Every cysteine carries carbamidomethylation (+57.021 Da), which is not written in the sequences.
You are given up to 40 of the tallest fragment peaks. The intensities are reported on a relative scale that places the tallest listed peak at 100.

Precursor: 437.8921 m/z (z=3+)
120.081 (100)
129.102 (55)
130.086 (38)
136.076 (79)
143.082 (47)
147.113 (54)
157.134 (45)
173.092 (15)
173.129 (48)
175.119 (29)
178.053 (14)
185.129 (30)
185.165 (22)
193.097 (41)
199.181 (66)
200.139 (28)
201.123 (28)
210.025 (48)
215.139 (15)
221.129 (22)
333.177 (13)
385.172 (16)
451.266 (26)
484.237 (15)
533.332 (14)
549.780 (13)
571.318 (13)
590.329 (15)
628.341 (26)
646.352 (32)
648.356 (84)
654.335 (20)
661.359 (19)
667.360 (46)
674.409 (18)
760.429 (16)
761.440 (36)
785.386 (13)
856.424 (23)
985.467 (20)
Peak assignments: y1 +K at 147.113; y6 at 785.386; y7 +A at 856.424; y8 +E at 985.467; y9++ +L at 549.780; b2 +AA at 143.082; y1-H2O at 129.102; y1-NH3 at 130.086; y8-H2O++ at 484.237; imm Y at 136.076
Ranking:
1) AAALEAMKDYTK	99%
Modifications: none
Molecular formula: C57H94N14O19S
Calculated mass: 1310.6540 Da
Backbone bonds with an ion: 6 of 11
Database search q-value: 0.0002
Organism: Homo sapiens
Observed mass: 1310.654 Da

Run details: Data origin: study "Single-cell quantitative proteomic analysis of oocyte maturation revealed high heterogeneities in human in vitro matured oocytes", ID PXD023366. The sample material stems from Homo sapiens. Sample details: material: oocyte (single cell); time: metaphase II; treatment: in vitro maturation. Protease: trypsin. Fragment spectra were generated by HCD and measured on Q Exactive HF.